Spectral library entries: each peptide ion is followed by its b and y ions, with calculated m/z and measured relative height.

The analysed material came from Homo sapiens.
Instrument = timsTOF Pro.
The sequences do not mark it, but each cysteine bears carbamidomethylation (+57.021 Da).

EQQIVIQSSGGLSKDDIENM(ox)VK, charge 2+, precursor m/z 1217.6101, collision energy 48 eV
386.167 36 b3
499.251 68 b4
507.260 11 y4
598.320 59 b5
636.302 43 y5
711.404 14 b6
749.386 100 y6
839.462 47 b7
864.413 92 y7
926.494 68 b8
979.440 23 y8
1107.535 14 y9
1194.567 11 y10
1508.726 63 y14

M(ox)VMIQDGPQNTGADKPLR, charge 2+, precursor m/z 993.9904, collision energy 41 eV
247.111 51 b2
378.152 100 b3
385.256 38 y3
513.351 68 y4
619.294 50 b5
628.378 45 y5
699.415 24 y6
734.321 66 b6
756.436 37 y7
791.343 35 b7
971.527 50 y9
1016.454 38 b9
1196.638 31 y11
1253.660 32 y12
1359.603 7 b13
1609.829 15 y15

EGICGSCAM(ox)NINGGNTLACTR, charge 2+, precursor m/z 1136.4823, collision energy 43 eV
436.197 49 y3
507.234 45 y4
517.208 58 b5
604.240 81 b6
620.318 47 y5
721.366 12 y6
764.270 34 b7
835.409 29 y7
892.431 44 y8
949.452 57 y9
982.343 50 b9
1063.495 12 y10
1096.386 44 b10
1209.470 69 b11
1290.622 24 y12
1323.513 100 b12

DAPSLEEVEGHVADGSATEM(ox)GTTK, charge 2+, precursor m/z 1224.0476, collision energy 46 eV
349.208 71 y3
484.240 68 b5
613.283 33 b6
682.308 38 y6
742.325 62 b7
783.355 100 y7
970.436 28 b9
998.446 97 y10
1164.517 83 b11
1263.585 40 b12
1449.649 13 b14
1593.703 36 b16

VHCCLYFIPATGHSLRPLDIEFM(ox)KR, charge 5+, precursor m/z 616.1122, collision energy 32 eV
237.135 50 b2
303.214 23 y2
335.644 37 b5^2+
363.684 26 y5^2+
397.165 48 b3
417.175 44 b6^2+
420.226 32 y6^2+
450.249 27 y3
490.710 63 b7^2+
557.196 39 b4
597.318 42 y4
670.280 100 b5
726.360 29 y5
760.916 49 y12^2+
822.377 34 b14^2+
829.446 41 y13^2+
833.343 85 b6
839.444 40 y6
857.956 61 y14^2+
908.480 62 y15^2+
943.999 17 y16^2+
980.412 33 b7
992.525 31 y17^2+
1067.555 22 y8
1093.496 15 b8
1119.551 13 b19^2+

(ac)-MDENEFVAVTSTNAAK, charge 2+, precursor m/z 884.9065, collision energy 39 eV
289.187 38 y3
403.230 25 y4
504.278 27 y5
591.310 48 y6
661.213 28 b5
692.357 95 y7
791.426 100 y8
808.282 27 b6
862.463 68 y9
907.350 31 b7
961.531 31 y10
978.387 22 b8
1077.456 24 b9
1108.600 22 y11
1237.642 28 y12
1351.685 12 y13
1480.728 20 y14
1595.755 14 y15

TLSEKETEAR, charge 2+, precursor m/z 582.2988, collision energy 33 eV
431.214 47 b4
476.246 100 y4
559.309 46 b5
605.289 98 y5
688.351 17 b6
733.384 57 y6
862.427 17 y7
949.458 84 y8

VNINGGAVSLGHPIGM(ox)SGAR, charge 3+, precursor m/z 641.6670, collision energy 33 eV
214.119 38 b2
303.178 48 y3
327.203 94 b3
354.179 62 y7^2+
402.705 74 y8^2+
441.246 40 b4
471.235 61 y9^2+
498.267 9 b5
499.745 100 y10^2+
537.245 34 y5
556.287 48 y11^2+
560.299 60 b12^2+
594.266 43 y6
599.803 55 y12^2+
626.326 19 b7
649.338 90 y13^2+
684.856 40 y14^2+
707.350 38 y7
713.367 95 y15^2+
741.878 50 y16^2+
767.396 39 b16^2+
798.899 43 y17^2+
804.403 93 y8
855.441 26 y18^2+
874.941 59 b19^2+
912.463 46 y19^2+
941.462 94 y9
998.484 46 y10
1111.568 8 y11
1198.600 26 y12
1533.784 8 b16